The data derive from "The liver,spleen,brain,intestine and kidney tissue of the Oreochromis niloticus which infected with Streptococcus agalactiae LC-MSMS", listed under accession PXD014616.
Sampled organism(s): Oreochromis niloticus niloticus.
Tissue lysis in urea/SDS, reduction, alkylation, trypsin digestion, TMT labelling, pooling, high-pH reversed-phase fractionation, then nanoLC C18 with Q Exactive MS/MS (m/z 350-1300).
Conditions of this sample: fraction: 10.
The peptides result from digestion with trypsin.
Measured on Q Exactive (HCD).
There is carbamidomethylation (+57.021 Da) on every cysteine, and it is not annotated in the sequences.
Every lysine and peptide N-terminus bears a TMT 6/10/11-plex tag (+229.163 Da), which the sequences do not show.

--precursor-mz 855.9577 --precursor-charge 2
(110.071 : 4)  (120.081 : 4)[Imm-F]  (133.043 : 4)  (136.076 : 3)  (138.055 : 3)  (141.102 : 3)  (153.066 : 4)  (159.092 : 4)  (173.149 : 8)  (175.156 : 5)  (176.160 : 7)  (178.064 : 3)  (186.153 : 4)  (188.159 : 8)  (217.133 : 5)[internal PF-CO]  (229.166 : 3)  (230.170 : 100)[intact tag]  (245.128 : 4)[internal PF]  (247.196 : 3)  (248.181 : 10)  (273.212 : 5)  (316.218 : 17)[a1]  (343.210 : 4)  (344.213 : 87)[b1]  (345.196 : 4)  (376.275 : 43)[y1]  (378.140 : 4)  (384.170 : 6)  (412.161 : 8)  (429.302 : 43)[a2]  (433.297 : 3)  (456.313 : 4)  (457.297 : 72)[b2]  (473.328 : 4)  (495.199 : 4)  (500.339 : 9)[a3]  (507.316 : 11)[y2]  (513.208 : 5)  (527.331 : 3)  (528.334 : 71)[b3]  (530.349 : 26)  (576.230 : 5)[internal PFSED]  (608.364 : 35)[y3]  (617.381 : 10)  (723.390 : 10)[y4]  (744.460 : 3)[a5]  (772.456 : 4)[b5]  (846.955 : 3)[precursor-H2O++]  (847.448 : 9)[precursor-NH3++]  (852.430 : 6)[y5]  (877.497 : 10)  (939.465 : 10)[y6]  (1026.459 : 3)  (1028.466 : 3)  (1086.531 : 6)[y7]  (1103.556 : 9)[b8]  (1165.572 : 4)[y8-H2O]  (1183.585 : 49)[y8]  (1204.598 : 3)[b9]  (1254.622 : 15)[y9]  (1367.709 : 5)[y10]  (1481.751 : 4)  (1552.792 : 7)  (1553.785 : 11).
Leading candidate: NIAPFSEDTMK
Posterior probability: 99%
Modifications: only the fixed ones
Theoretical neutral mass: 1709.9064 Da
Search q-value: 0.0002
Protein: Dolichyl-diphosphooligosaccharide--protein glycosyltransferase subunit 1 (RPN1, A0A669DJP6)
Location: 198-208
Taxon: Oreochromis niloticus
Stretches of unproven order: none